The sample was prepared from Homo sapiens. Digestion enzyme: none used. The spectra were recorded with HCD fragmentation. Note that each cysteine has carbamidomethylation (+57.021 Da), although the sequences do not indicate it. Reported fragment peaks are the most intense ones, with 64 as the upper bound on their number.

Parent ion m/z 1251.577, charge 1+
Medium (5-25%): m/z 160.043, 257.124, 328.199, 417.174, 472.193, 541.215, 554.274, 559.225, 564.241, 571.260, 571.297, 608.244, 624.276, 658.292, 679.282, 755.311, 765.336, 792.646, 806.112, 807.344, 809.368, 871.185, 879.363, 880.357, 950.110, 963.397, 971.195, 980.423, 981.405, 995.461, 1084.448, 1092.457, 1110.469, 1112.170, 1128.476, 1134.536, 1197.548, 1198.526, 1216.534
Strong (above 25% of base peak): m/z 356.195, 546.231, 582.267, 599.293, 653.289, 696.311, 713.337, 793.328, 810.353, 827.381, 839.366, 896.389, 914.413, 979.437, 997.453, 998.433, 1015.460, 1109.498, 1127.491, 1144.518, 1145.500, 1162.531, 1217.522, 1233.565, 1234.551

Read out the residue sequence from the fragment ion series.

For precursor m/z 1251.577 and charge 1+: neutral mass 1250.570 Da.

For the y series, read from the C-terminus and start from water plus a proton (19.018):
y ion 653.289: +634.271 = a gap (residues unknown)
y ion 839.366: +186.077 = W
y ion 896.389: +57.023 = G
y ion 995.461: +99.072 = V
y ion 1109.498: +114.037 = N
Taking the last y ion from MH+ leaves 142.08 = maybe A + A

We read the b series from the N-terminus, starting from a proton (1.007):
b ion 257.124: +256.117 = maybe Q + Q
b ion 356.195: +99.071 = V
b ion 599.293: +243.098 = possibly D + Q, or E + N, or G + W (order not shown)
b ion 713.337: +114.044 = N
b ion 827.381: +114.044 = N
b ion 914.413: +87.032 = S
b ion 1015.460: +101.047 = T
b ion 1162.531: +147.071 = F
From the last b ion to the whole peptide (MH+, less water): 71.04 = A

That gives {142.08}NVGWNNSTFA; these steps do not settle the rest.

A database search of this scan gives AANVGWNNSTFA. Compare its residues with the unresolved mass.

AA accounts for the 142.08 gap (calc. 142.074).
Total: 1250.568 Da calculated, 1250.570 Da from the precursor.

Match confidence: high
Annotated peaks: 257.124 b3; 328.199 a4; 356.195 b4; 417.174 int. NNST; 472.193 int. GWNN; 571.297 a6; 582.267 b6-NH3; 599.293 b6; 653.289 y6; 696.311 b7-NH3; 713.337 b7; 809.368 b8-H2O; 810.353 b8-NH3; 827.381 b8; 839.366 y7; 879.363 y8-NH3; 896.389 y8; 914.413 b9; 995.461 y9; 997.453 b10-H2O; 998.433 b10-NH3; 1015.460 b10; 1109.498 y10; 1134.536 a11; 1144.518 b11-H2O; 1145.500 b11-NH3; 1162.531 b11; 1233.565 precursor-H2O; 1234.551 precursor-NH3